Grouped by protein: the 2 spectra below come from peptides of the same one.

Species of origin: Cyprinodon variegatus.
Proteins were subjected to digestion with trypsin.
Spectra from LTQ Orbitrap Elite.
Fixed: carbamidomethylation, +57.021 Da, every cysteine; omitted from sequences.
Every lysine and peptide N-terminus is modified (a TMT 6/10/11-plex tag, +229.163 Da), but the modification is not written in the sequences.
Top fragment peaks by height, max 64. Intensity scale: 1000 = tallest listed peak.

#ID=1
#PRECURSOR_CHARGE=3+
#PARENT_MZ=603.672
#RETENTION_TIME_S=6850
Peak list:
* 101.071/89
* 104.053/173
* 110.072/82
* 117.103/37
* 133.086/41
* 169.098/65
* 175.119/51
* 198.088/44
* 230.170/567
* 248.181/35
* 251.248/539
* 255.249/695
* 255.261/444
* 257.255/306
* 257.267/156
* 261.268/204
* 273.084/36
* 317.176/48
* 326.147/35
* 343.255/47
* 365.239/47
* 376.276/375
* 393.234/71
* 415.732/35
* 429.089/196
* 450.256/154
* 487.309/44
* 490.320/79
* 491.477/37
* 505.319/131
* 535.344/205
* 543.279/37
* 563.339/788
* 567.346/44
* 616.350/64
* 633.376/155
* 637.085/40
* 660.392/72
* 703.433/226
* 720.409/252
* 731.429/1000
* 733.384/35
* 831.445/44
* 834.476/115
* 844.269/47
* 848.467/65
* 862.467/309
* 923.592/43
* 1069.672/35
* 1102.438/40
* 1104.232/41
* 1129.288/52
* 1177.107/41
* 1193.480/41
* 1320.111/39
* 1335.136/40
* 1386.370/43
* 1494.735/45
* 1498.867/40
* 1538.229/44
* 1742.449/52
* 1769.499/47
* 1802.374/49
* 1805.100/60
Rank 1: YGLPAMVQSQEK
Match probability: 99%
Other contenders: none
Interpreted peaks: 376.276 y1 | 505.319 y2 | 633.376 y3 | 720.409 y4 | 848.467 y5 | 393.234 b1 | 450.256 b2 | 563.339 b3 | 660.392 b4 | 731.429 b5 | 862.467 b6 | 487.309 y2-H2O | 616.350 y3-NH3 | 831.445 y5-NH3 | 415.732 y5-H2O++ | 365.239 a1 | 535.344 a3 | 703.433 a5 | 834.476 a6 | 169.098 int. PA | 101.071 immonium Q | 104.053 immonium M | 230.170 intact tag

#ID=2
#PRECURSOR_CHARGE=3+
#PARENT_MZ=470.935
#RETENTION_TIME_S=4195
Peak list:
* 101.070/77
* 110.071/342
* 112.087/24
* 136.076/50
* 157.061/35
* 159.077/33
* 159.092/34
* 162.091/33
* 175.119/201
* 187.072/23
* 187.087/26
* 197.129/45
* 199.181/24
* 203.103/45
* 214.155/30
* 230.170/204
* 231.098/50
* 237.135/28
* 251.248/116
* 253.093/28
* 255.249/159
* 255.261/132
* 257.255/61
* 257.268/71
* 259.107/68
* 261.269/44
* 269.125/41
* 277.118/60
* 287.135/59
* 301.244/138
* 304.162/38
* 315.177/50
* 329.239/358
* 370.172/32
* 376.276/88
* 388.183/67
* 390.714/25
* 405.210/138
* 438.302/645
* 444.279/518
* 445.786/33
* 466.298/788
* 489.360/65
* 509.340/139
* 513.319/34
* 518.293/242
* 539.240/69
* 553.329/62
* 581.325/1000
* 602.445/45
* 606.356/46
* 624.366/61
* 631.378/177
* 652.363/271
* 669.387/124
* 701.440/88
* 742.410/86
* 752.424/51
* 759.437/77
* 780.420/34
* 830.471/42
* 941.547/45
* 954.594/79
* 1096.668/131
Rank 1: VHDAQLLTER
Match probability: 99%
Other contenders: none
Interpreted peaks: 175.119 y1 | 304.162 y2 | 405.210 y3 | 518.293 y4 | 631.378 y5 | 759.437 y6 | 830.471 y7 | 329.239 b1 | 466.298 b2 | 581.325 b3 | 652.363 b4 | 780.420 b5 | 390.714 b5++ | 287.135 y2-NH3 | 388.183 y3-NH3 | 742.410 y6-NH3 | 301.244 a1 | 438.302 a2 | 553.329 a3 | 624.366 a4 | 752.424 a5 | 159.077 int. DA-CO | 187.072 int. DA | 203.103 int. TE-CO | 231.098 int. TE | 253.093 int. HD | 101.070 immonium Q | 110.071 immonium H | 112.087 immonium R-NH3 | 230.170 intact tag

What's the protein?
Aspartate--tRNA ligase, cytoplasmic (A0A3Q2CH56).

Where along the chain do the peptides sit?
YGLPAMVQSQEK (59-70), VHDAQLLTER (462-471).

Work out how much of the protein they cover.
Coverage = 22/531 residues = 4%.